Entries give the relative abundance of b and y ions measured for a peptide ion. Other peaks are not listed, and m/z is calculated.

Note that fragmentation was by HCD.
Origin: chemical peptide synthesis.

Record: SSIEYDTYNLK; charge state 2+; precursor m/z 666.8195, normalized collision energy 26
  147.113/0.042 (y1)
  175.071/0.129 (b2)
  260.197/0.042 (y2)
  288.155/0.148 (b3)
  374.240/0.093 (y3)
  377.193/0.002 (y6(2+))
  417.198/0.203 (b4)
  458.724/0.012 (y7(2+))
  523.245/0.012 (y8(2+))
  537.303/0.086 (y4)
  579.787/0.130 (y9(2+))
  623.304/0.011 (y10(2+))
  638.351/0.188 (y5)
  695.288/0.009 (b6)
  753.378/0.422 (y6)
  796.336/0.008 (b7)
  916.441/1.000 (y7)
  959.399/0.004 (b8)
  1045.484/0.924 (y8)
  1073.442/0.005 (b9)
  1158.568/0.138 (y9)
  1186.526/0.008 (b10)
  1245.600/0.007 (y10)

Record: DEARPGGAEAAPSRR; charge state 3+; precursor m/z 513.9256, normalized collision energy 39
  175.119/0.706 (y1)
  245.077/0.357 (b2)
  258.156/0.496 (y4(2+))
  293.675/0.209 (y5(2+))
  316.114/0.054 (b3)
  329.193/0.645 (y6(2+))
  377.678/0.050 (b8(2+))
  393.714/0.055 (y7(2+))
  418.252/0.064 (y3)
  442.199/0.098 (b9(2+))
  457.744/0.087 (y9(2+))
  472.215/0.181 (b4)
  477.717/0.065 (b10(2+))
  486.254/0.148 (y10(2+))
  515.305/0.583 (y4)
  534.781/1.000 (y11(2+))
  586.342/0.079 (y5)
  626.289/0.075 (b6)
  683.311/0.263 (b7)
  683.329/0.263 (b14(2+))
  754.348/0.400 (b8)
  883.390/0.688 (b9)
  954.428/0.225 (b10)
  1025.465/0.054 (b11)

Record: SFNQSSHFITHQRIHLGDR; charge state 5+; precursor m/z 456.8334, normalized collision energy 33
  175.119/0.664 (y1)
  230.629/0.049 (y4(2+))
  235.108/0.172 (b2)
  347.167/0.335 (y3)
  349.151/0.033 (b3)
  377.876/0.217 (y9(3+))
  411.558/0.159 (y10(3+))
  433.751/0.097 (y7(2+))
  449.253/0.075 (y11(3+))
  460.251/0.215 (y4)
  497.781/0.561 (y8(2+))
  498.276/0.508 (y12(3+))
  543.962/0.545 (y13(3+))
  566.310/0.561 (y9(2+))
  572.973/0.339 (y14(3+))
  597.310/0.084 (y5)
  601.984/0.525 (y15(3+))
  616.834/1.000 (y10(2+))
  644.670/0.056 (y16(3+))
  673.376/0.886 (y11(2+))
  710.394/0.075 (y6)
  746.910/0.871 (y12(2+))
  815.440/0.150 (y13(2+))
  858.956/0.061 (y14(2+))
  902.472/0.065 (y15(2+))

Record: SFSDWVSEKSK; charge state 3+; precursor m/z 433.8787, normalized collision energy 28
  147.113/0.045 (y1)
  234.145/0.095 (y2)
  235.108/0.258 (b2)
  289.661/0.060 (y5(2+))
  322.140/0.018 (b3)
  339.195/0.019 (y6(2+))
  362.240/0.114 (y3)
  432.235/0.335 (y7(2+))
  437.167/0.037 (b4)
  489.748/0.145 (y8(2+))
  491.282/0.085 (y4)
  533.264/0.975 (y9(2+))
  578.314/1.000 (y5)
  606.798/0.128 (y10(2+))
  623.246/0.040 (b5)
  677.383/0.454 (y6)
  722.314/0.004 (b6)
  863.462/0.174 (y7)
  978.489/0.033 (y8)
  1065.521/0.010 (y9)

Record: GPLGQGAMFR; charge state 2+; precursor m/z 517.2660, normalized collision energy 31
  155.081/0.590 (b2)
  175.119/0.068 (y1)
  268.166/0.108 (b3)
  322.187/0.035 (y2)
  325.187/0.072 (b4)
  453.228/0.073 (y3)
  488.755/0.115 (y9(2+))
  524.265/0.057 (y4)
  581.286/0.442 (y5)
  709.345/0.231 (y6)
  766.366/1.000 (y7)
  879.451/0.382 (y8)

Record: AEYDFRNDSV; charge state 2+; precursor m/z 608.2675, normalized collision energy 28
  118.086/0.081 (y1)
  201.087/0.687 (b2)
  205.118/0.126 (y2)
  320.145/0.008 (y3)
  364.150/0.038 (b3)
  426.696/0.008 (y7(2+))
  434.188/0.008 (y4)
  479.177/0.043 (b4)
  506.212/0.020 (b8(2+))
  508.228/0.121 (y8(2+))
  549.728/0.021 (b9(2+))
  572.749/0.013 (y9(2+))
  590.289/0.145 (y5)
  626.246/0.004 (b5)
  737.358/0.576 (y6)
  782.347/0.039 (b6)
  852.385/0.580 (y7)
  896.390/0.029 (b7)
  1011.417/0.134 (b8)
  1015.448/1.000 (y8)
  1098.449/0.084 (b9)
  1144.491/0.034 (y9)

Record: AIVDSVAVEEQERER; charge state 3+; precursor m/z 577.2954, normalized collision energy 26
  175.119/0.008 (y1)
  185.128/0.159 (b2)
  284.197/0.020 (b3)
  304.162/0.002 (y2)
  359.186/0.002 (y5(2+))
  399.224/0.006 (b4)
  423.707/0.006 (y6(2+))
  460.263/0.005 (y3)
  486.256/0.004 (b5)
  488.228/0.005 (y7(2+))
  537.762/0.022 (y8(2+))
  573.281/0.098 (y9(2+))
  622.815/0.047 (y10(2+))
  666.331/0.175 (y11(2+))
  717.364/0.002 (y5)
  723.845/0.415 (y12(2+))
  773.379/1.000 (y13(2+))
  778.384/0.004 (b14(2+))
  829.921/0.010 (y14(2+))

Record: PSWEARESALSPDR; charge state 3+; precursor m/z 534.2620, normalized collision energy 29
  175.119/0.127 (y1)
  185.092/0.170 (b2)
  237.619/0.008 (y4(2+))
  294.161/0.009 (y5(2+))
  371.171/0.021 (b3)
  387.199/0.059 (y3)
  428.701/0.022 (b7(2+))
  472.217/0.039 (b8(2+))
  474.231/0.093 (y4)
  500.214/0.021 (b4)
  507.736/0.050 (b9(2+))
  515.767/0.029 (y9(2+))
  551.286/0.227 (y10(2+))
  564.278/0.037 (b10(2+))
  587.315/0.064 (y5)
  607.794/0.039 (b11(2+))
  615.807/0.220 (y11(2+))
  656.320/0.022 (b12(2+))
  658.352/0.037 (y6)
  708.847/0.683 (y12(2+))
  713.833/0.024 (b13(2+))
  745.384/0.025 (y7)
  752.363/1.000 (y13(2+))
  1014.464/0.023 (b9)

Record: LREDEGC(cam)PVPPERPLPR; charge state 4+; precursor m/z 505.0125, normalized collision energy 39
  175.119/0.144 (y1)
  270.192/0.029 (b2)
  272.172/0.085 (y2)
  319.708/0.030 (y5(2+))
  321.191/0.032 (y8(3+))
  350.667/0.029 (b6(2+))
  354.214/0.013 (y9(3+))
  399.235/0.014 (b3)
  432.756/0.140 (y7(2+))
  481.283/1.000 (y8(2+))
  482.309/0.146 (y4)
  514.262/0.144 (b4)
  530.817/0.051 (y9(2+))
  579.343/0.491 (y10(2+))
  643.305/0.127 (b5)
  659.358/0.022 (y11(2+))
  700.326/0.222 (b6)
  860.357/0.111 (b7)
  864.505/0.014 (y7)
  961.558/0.047 (y8)

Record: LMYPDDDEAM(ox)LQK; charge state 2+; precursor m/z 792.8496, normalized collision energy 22
  147.113/0.029 (y1)
  245.132/0.436 (b2)
  275.171/0.019 (y2)
  408.195/0.230 (b3)
  589.256/0.538 (y10(2+))
  606.328/0.021 (y5)
  670.787/1.000 (y11(2+))
  736.308/0.039 (y12(2+))
  850.398/0.025 (y7)
  965.424/0.017 (y8)
  1080.451/0.032 (y9)
  1177.504/0.739 (y10)
  1340.568/0.154 (y11)